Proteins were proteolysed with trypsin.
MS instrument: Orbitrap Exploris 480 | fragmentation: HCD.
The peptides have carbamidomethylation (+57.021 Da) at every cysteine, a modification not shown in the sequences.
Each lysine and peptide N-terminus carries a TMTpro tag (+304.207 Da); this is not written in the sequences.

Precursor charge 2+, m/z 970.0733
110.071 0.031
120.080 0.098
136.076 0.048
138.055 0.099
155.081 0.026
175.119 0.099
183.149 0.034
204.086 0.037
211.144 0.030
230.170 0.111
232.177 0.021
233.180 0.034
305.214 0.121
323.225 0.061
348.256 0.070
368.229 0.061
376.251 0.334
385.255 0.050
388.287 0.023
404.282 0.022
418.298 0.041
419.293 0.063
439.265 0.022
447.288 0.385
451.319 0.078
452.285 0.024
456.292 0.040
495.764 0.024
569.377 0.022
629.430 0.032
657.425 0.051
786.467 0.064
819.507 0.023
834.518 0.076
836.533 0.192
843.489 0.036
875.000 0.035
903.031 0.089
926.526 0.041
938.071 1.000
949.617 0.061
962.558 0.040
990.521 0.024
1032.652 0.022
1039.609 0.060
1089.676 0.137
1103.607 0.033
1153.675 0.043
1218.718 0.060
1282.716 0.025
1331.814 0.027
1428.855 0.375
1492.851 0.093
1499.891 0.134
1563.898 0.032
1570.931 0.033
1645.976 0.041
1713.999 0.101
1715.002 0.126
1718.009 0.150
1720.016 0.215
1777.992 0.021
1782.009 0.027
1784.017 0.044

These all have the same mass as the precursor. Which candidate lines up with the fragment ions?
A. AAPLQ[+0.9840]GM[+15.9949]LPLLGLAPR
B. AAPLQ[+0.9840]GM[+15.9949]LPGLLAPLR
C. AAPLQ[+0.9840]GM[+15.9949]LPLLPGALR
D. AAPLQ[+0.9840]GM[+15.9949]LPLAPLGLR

B, namely AAPLQ[+0.9840]GM[+15.9949]LPGLLAPLR.

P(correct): 0.99
Peaks accounted for:
m/z 175.12: y1
m/z 385.26: y3
m/z 456.29: y4
m/z 569.38: y5
m/z 836.53: y8
m/z 949.62: y9
m/z 1153.68: y11
m/z 1282.72: y12
m/z 1492.85: y14
m/z 1563.90: y15
m/z 376.25: b1
m/z 447.29: b2
m/z 657.43: b4
m/z 786.47: b5
m/z 843.49: b6
m/z 990.52: b7
m/z 1103.61: b8
m/z 368.23: y3-17
m/z 439.27: y4-17
m/z 819.51: y8-17
m/z 1032.65: y10-64
m/z 1089.68: y11-64
m/z 1218.72: y12-64
m/z 1428.86: y14-64
m/z 1499.89: y15-64
m/z 926.53: b7-64
m/z 1039.61: b8-64
m/z 348.26: a1
m/z 419.29: a2
m/z 629.43: a4
m/z 938.07: prec-64(2+)
m/z 452.29: int. PGLLA
m/z 305.21: intact tag